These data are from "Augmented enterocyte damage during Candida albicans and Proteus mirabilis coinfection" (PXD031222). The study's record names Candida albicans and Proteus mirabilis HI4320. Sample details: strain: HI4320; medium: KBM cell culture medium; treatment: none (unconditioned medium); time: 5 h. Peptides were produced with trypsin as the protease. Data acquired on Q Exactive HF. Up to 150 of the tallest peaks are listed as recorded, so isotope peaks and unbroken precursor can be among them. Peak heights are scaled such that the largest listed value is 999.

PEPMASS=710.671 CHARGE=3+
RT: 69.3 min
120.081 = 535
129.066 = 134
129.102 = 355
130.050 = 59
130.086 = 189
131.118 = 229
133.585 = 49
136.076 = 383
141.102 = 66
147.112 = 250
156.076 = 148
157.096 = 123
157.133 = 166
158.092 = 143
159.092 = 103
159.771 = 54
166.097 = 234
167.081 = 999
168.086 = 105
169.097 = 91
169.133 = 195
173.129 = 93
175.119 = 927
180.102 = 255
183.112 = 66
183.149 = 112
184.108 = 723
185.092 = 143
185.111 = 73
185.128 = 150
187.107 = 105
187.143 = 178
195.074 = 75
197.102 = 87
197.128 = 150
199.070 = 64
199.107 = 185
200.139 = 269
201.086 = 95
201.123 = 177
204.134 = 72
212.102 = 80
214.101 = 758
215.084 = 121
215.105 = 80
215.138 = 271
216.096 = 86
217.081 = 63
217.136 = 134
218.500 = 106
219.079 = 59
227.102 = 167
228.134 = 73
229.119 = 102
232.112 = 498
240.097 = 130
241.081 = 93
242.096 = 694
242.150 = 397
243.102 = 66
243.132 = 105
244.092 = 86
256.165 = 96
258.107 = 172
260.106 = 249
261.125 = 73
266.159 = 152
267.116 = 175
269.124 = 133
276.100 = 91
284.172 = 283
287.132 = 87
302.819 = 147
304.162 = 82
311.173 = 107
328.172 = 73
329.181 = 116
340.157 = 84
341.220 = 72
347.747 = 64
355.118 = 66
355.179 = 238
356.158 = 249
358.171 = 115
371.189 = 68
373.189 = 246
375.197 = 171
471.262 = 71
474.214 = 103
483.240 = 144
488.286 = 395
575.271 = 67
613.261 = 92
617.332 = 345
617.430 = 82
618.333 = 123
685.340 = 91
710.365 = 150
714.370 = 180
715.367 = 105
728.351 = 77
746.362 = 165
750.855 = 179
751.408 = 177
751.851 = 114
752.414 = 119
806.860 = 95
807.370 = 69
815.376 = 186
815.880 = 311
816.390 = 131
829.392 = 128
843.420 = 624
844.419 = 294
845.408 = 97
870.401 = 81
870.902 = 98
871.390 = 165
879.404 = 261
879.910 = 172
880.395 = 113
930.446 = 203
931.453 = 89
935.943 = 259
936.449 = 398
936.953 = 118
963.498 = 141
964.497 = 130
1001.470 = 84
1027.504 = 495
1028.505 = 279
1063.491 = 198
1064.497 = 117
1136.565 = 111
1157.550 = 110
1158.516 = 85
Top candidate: QMLQEMGREPSPEELAER (prob. 0.99)
Formula: C87H144N26O32S2
Matched intensity: 39%
Bond coverage: 15 of 17
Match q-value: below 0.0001
Organism: Proteus mirabilis
Observed mass: 2128.991 Da
Fragment annotation:
m/z 175.119: y_1
m/z 304.162: y_2
m/z 375.197: y_3
m/z 488.286: y_4
m/z 617.332: y_5
m/z 746.362: y_6
m/z 843.420: y_7
m/z 930.446: y_8
m/z 1027.504: y_9
m/z 685.340: y_12^2
m/z 750.855: y_13^2
m/z 815.376: y_14^2
m/z 879.404: y_15^2
m/z 935.943: y_16^2
m/z 1001.470: y_17^2
m/z 260.106: b_2
m/z 373.189: b_3
m/z 158.092: y_1-NH3
m/z 287.132: y_2-NH3
m/z 358.171: y_3-NH3
m/z 471.262: y_4-NH3
m/z 728.351: y_6-H2O
m/z 806.860: y_14-NH3^2
m/z 870.401: y_15-H2O^2
m/z 870.902: y_15-NH3^2
m/z 242.096: b_2-H2O
m/z 355.179: b_3-H2O
m/z 356.158: b_3-NH3
m/z 483.240: b_4-H2O
m/z 613.261: b_5-NH3
m/z 232.112: a_2
m/z 371.189: int(LQE)
m/z 474.214: int(EMGR)
m/z 243.102: b_2-H2O M+1
m/z 618.333: y_5 M+1
m/z 815.880: y_14^2 M+1
m/z 844.419: y_7 M+1
m/z 879.910: y_15^2 M+1
m/z 931.453: y_8 M+1
m/z 936.449: y_16^2 M+1
m/z 936.953: y_16^2 M+2
m/z 1028.505: y_9 M+1